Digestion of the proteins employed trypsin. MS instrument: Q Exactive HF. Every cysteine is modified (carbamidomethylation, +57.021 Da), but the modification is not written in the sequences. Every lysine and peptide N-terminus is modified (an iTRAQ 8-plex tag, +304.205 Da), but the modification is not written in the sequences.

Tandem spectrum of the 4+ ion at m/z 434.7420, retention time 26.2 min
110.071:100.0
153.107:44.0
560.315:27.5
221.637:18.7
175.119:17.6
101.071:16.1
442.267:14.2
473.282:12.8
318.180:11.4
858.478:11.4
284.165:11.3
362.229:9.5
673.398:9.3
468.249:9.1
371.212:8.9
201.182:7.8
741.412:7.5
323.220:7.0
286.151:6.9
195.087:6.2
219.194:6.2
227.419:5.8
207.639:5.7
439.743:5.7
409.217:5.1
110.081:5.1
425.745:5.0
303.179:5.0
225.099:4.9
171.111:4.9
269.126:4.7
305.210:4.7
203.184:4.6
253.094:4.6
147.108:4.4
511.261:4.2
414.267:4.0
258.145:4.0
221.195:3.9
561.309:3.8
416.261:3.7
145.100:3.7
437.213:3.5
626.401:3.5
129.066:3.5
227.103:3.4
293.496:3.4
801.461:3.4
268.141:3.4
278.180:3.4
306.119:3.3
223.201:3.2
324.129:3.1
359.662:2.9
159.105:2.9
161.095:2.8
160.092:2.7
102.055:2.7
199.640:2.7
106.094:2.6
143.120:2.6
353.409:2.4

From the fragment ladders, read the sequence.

A precursor at m/z 434.7420 with charge 4+ means a neutral mass of 1734.939 Da.

y series (read from the C-terminus; start 19.018, water plus a proton):
y1 175.119: +156.101 = R
y2 303.179: +128.060 = Q
y3 416.261: +113.082 = L/I
y4 473.282: +57.021 = G
y5 560.315: +87.033 = S
y6 673.398: +113.083 = L/I
y7 801.461: +128.063 = Q
y8 858.478: +57.017 = G
From: last y ion; to: whole peptide (MH+); difference: 877.47 = a gap of unknown composition

With a proton (1.007) as the starting point, the b ladder from the N-terminus reads:
b1 442.267: +441.260 = H with the terminal +304.21
b3 626.401: +184.134 = a gap that may be A + L/I (this step gives no order)
b4 741.412: +115.011 = D

The complement of y 858.478 lies 137.06 from b 741.412: H

What the steps support is H{184.134}DHGQLSGLQR; they leave the rest open. Each L may be isoleucine.

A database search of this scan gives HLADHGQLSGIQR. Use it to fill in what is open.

- LA: calculated 184.121, observed 184.134
The peptide's calculated mass is 1734.943 Da.

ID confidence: 99%
Fragment assignments: imm Q at 101.071, imm H at 110.071, int. GI at 171.111, y1 at 175.119, int. HG at 195.087, b1 2+ at 221.637, int. DH-CO at 225.099, int. DH at 253.094, int. LSG at 258.145, b2 2+ at 278.180, y2-NH3 at 286.151, b5 3+ at 293.496, y2 at 303.179, whole tag at 305.210, int. ADH at 324.129, b4 2+ at 371.212, y3 at 416.261, int. LADH at 437.213, b5 2+ at 439.743, b1 at 442.267, b6 2+ at 468.249, y4 at 473.282, y5 at 560.315, b3 at 626.401, y6 at 673.398, b4 at 741.412, y7 at 801.461, y8 at 858.478